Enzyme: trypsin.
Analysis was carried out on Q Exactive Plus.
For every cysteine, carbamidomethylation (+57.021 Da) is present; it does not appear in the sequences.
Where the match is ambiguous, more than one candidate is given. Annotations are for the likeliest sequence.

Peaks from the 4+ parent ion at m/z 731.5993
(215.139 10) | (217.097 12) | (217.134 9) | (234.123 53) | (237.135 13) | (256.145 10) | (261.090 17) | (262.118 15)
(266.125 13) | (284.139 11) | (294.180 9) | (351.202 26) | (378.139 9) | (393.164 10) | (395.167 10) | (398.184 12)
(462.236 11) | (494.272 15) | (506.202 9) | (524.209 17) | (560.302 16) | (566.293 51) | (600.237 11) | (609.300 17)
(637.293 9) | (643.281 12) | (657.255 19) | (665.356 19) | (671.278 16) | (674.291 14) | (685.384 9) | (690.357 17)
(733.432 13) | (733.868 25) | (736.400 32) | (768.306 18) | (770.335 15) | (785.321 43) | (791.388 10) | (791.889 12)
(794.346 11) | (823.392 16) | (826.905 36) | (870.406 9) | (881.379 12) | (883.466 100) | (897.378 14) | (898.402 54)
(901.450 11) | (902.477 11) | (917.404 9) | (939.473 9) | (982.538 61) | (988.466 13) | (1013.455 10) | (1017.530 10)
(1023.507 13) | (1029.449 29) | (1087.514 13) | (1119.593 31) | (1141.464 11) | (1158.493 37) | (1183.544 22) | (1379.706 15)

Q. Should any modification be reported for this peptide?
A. No reportable modification.

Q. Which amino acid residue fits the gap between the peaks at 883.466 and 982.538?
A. Difference 99.072, in line with valine (V) (residue mass 99.068).

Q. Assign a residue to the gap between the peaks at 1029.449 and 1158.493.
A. Measured gap 129.044 versus residue mass 129.043: a match to glutamate (E).

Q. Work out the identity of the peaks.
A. 234.123 a2; 237.135 HV internal; 261.090 ME internal; 262.118 b2; 266.125 HQ internal; 294.180 y2; 351.202 y3; 393.164 b6++; 395.167 EHQ internal; 398.184 PYH internal; 462.236 y4-NH3; 524.209 EEHQ internal; 560.302 y10++; 566.293 y5; 657.255 b5; 665.356 y6; 690.357 y12++; 733.868 y13++; 736.400 y7; 785.321 b6; 791.388 y14++; 791.889 y14++ isotope; 826.905 y15++; 870.406 a7; 881.379 b7-NH3; 883.466 y8; 898.402 b7; 982.538 y9; 1029.449 b8; 1119.593 y10; 1141.464 b9-NH3; 1158.493 b9; 1379.706 y12

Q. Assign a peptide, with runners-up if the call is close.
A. NFEEHQLMEIADSPYHVFAVSQGFK
How sure: 99%

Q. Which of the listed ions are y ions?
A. y2, y3, y5, y6, y7, y8, y9, y10, y12, y13, y14 and y15.

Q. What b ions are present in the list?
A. b2, b5, b6, b7, b8 and b9.

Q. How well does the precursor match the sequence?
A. With a calculated m/z of 731.5984, the error comes to +1.2 ppm.

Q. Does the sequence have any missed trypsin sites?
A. No, none.